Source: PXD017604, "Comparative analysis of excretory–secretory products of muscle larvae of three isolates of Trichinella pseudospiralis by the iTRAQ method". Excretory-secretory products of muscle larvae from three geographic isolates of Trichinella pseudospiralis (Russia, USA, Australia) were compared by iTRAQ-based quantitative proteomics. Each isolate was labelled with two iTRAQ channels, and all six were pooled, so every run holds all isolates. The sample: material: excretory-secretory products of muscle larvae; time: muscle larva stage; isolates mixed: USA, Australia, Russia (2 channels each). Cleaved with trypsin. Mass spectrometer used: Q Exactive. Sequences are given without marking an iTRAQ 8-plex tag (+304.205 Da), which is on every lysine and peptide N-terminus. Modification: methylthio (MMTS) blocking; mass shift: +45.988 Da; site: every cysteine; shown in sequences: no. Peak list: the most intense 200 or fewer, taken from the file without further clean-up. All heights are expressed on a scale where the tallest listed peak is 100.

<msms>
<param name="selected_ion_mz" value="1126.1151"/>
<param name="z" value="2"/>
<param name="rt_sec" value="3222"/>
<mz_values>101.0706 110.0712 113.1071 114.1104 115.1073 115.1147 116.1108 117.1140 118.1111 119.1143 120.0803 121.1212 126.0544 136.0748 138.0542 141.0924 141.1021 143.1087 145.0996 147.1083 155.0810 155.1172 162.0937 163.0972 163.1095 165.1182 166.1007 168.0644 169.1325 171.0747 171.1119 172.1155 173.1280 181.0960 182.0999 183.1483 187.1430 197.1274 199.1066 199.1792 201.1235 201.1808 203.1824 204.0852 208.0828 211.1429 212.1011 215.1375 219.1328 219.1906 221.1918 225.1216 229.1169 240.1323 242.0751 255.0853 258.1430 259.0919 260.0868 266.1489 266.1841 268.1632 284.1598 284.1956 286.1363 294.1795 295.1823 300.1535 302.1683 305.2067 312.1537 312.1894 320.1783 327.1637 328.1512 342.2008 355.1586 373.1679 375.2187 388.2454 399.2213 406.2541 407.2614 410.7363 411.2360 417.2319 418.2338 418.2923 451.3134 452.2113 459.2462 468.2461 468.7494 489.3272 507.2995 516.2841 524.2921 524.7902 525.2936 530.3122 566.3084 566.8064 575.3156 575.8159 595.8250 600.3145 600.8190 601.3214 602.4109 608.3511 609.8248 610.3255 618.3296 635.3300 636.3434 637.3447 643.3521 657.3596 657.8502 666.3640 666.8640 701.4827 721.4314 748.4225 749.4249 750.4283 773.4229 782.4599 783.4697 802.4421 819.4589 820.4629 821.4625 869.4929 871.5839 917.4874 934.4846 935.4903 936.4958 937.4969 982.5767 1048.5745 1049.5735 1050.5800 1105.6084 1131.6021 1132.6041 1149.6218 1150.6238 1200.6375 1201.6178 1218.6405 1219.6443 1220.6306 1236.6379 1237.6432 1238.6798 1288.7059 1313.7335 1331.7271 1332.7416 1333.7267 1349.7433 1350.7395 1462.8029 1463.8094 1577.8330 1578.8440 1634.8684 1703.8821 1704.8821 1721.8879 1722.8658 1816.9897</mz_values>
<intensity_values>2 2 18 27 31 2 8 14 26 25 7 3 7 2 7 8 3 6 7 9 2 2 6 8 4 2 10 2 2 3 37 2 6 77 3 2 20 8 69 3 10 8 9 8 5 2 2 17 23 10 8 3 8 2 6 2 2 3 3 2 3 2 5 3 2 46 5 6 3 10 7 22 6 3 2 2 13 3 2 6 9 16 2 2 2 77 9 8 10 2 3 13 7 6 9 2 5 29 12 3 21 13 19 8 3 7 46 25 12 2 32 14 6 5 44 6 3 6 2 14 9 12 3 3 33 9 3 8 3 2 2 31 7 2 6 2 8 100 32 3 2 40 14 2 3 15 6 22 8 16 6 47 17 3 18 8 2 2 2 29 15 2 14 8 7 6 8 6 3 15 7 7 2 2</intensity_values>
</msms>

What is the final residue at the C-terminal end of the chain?
Serine, symbol S.

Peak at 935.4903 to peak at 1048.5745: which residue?
Here the gap is 113.0842, a match for leucine or isoleucine (L/I) with its residue mass of 113.0841.

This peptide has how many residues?
Number of residues: 19.

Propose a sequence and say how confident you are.
TTELADLTSLIDGSLPTIS, probability 0.99

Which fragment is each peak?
{"113.1071": "tag reporter", "114.1104": "tag reporter", "115.1073": "tag reporter", "115.1147": "tag reporter", "116.1108": "tag reporter", "117.1140": "tag reporter", "118.1111": "tag reporter", "119.1143": "tag reporter", "121.1212": "tag reporter", "171.1119": "internal PT-CO", "172.1155": "internal PT-CO 13C", "181.0960": "internal PT-H2O", "182.0999": "internal PT-H2O 13C", "183.1483": "internal LP-CO", "187.1430": "internal LT-CO", "197.1274": "internal LT-H2O", "199.1066": "internal PT", "201.1235": "y2-H2O", "211.1429": "internal LP", "215.1375": "internal LT", "219.1328": "y2", "229.1169": "internal DL", "240.1323": "internal GSL-H2O", "242.0751": "internal DGS-H2O", "258.1430": "internal GSL", "260.0868": "internal DGS", "286.1363": "internal IDG", "294.1795": "internal LPT-H2O", "295.1823": "internal LPT-H2O 13C", "300.1535": "internal LAD", "302.1683": "y3-H2O", "305.2067": "intact tag", "312.1894": "internal LPT", "320.1783": "y3", "342.2008": "internal LID", "373.1679": "internal IDGS", "399.2213": "y4-H2O", "406.2541": "b1", "407.2614": "b1 13C", "417.2319": "y4", "418.2338": "y4 13C", "507.2995": "b2", "530.3122": "y5", "608.3511": "a3", "618.3296": "b3-H2O", "636.3434": "b3", "637.3447": "b3 13C", "721.4314": "a4", "749.4249": "b4", "750.4283": "b4 13C", "802.4421": "b5-H2O", "820.4629": "b5", "821.4625": "b5 13C", "917.4874": "b6-H2O", "935.4903": "b6", "936.4958": "b6 13C", "937.4969": "b6 13C2", "1048.5745": "b7", "1049.5735": "b7 13C", "1050.5800": "b7 13C2", "1131.6021": "b8-H2O", "1132.6041": "b8-H2O 13C", "1149.6218": "b8", "1150.6238": "b8 13C", "1218.6405": "b9-H2O", "1219.6443": "b9-H2O 13C", "1236.6379": "b9", "1237.6432": "b9 13C", "1331.7271": "b10-H2O", "1332.7416": "b10-H2O 13C", "1349.7433": "b10", "1350.7395": "b10 13C", "1462.8029": "b11", "1463.8094": "b11 13C", "1577.8330": "b12", "1578.8440": "b12 13C", "1634.8684": "b13", "1703.8821": "b14-H2O", "1704.8821": "b14-H2O 13C", "1721.8879": "b14", "1816.9897": "b15-H2O"}

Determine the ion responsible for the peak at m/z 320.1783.
m/z 320.1783 is labelled y3, which refers to the last 3 residues (TIS), charge 1+.

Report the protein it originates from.
38 kDa excretory/secretory protein (Q8MTB3), residues 186 to 204 (other genes whose proteins hold it: 2).